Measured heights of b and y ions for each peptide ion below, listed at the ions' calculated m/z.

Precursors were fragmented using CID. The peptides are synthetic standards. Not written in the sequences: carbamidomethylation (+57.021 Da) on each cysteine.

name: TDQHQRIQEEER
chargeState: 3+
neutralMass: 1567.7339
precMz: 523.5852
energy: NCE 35
masses: [175.119,217.082,217.106,241.603,304.162,305.633,345.140,383.683,433.204,440.225,480.249,482.199,504.254,544.278,562.247,568.776,610.258,612.808,633.297,676.837,690.305,697.818,766.359,803.389,879.443,959.490,1007.502]
heights: [192,87,87,23,143,30,66,192,101,288,557,198,302,720,157,93,132,1000,175,543,215,567,17,90,23,4,7]
assignment: ["y1","b2","y3²⁺","b4²⁺","y2","b5²⁺","b3","b6²⁺","y3","b7²⁺","y7²⁺","b4","b8²⁺","y8²⁺","y4","b9²⁺","b5","y9²⁺","b10²⁺","y10²⁺","y5","b11²⁺","b6","y6","b7","y7","b8"]

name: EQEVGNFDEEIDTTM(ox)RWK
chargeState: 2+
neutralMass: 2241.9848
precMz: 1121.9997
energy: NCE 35
masses: [333.192,387.151,486.219,489.293,543.241,598.292,636.329,657.284,662.814,720.327,737.376,804.352,838.424,850.883,879.394,919.379,928.928,953.451,993.449,1048.947,1057.478,1066.535,1177.464,1195.578,1290.548,1324.620,1405.575,1439.647,1506.623,1586.716,1607.671,1700.758,1757.780,1856.848,1910.807,1985.891]
heights: [16,28,14,55,15,19,69,45,108,53,136,54,1000,21,288,187,550,420,228,205,457,240,69,180,71,728,361,124,8,147,9,47,180,18,30,11]
assignment: ["y2","b3","b4","y3","b5","y9²⁺","y4","b6","y10²⁺","y11²⁺","y5","b7","y6","y13²⁺","y14²⁺","b8","y15²⁺","y7","y16²⁺","b17²⁺","y17²⁺","y8","b10","y9","b11","y10","b12","y11","b13","y12","b14","y13","y14","y15","b16","y16"]

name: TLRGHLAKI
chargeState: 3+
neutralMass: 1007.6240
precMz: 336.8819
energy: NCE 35
masses: [132.102,166.121,186.124,214.634,215.139,222.663,260.197,283.164,291.192,319.703,331.234,339.706,371.240,375.224,397.753,428.262,439.272,444.318,454.295,565.320,581.377,638.398,678.405,749.442]
heights: [74,12,4,7,43,164,147,1000,22,15,917,31,14,275,417,25,516,447,253,268,1,6,62,74]
assignment: ["y1","y3²⁺","b3²⁺","b4²⁺","b2","y4²⁺","y2","b5²⁺","y5²⁺","y6²⁺","y3","b6²⁺","b3","b7²⁺","y7²⁺","b4","b8²⁺","y4","y8²⁺","b5","y5","y6","b6","b7"]

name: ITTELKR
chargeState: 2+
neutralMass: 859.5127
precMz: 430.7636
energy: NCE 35
masses: [175.119,215.139,273.174,303.214,316.187,323.698,343.708,374.222,416.298,445.229,545.341,558.313,646.388,686.408,747.436]
heights: [419,234,73,216,225,422,266,729,1000,138,260,175,576,205,209]
assignment: ["y1","b2","y4²⁺","y2","b3","y5²⁺","b6²⁺","y6²⁺","y3","b4","y4","b5","y5","b6","y6"]

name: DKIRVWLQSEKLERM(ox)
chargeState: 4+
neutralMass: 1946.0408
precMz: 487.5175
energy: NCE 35
masses: [166.053,204.799,226.102,244.129,257.161,274.478,282.644,304.520,322.154,346.692,357.213,383.869,399.735,411.213,419.231,451.197,454.729,456.277,478.919,499.624,513.314,518.758,520.306,530.952,542.638,563.822,564.281,568.647,575.300,611.345,628.343,668.340,692.376,692.391,717.874,798.462,813.454,821.419,852.467,891.505,908.451,911.546,916.514,1036.509,1039.605,1126.637,1255.679,1434.741]
heights: [13,5,135,39,13,6,69,12,42,73,93,22,56,30,25,274,1000,81,914,15,33,110,76,263,24,44,446,499,163,75,81,73,135,135,25,25,2,6,1,4,14,14,3,1,7,2,4,1]
assignment: ["y1","b5³⁺","y3²⁺","b2","b4²⁺","y6³⁺","y4²⁺","b7³⁺","y2","y5²⁺","b3","y9³⁺","b6²⁺","y6²⁺","b10³⁺","y3","y7²⁺","b7²⁺","y11³⁺","b12³⁺","b4","y8²⁺","b8²⁺","y12³⁺","b13³⁺","b9²⁺","y4","y13³⁺","y9²⁺","y14³⁺","b10²⁺","y10²⁺","y5","b11²⁺","y11²⁺","b6","b13²⁺","y6","y13²⁺","b14²⁺","y7","b7","y14²⁺","y8","b8","b9","b10","y11"]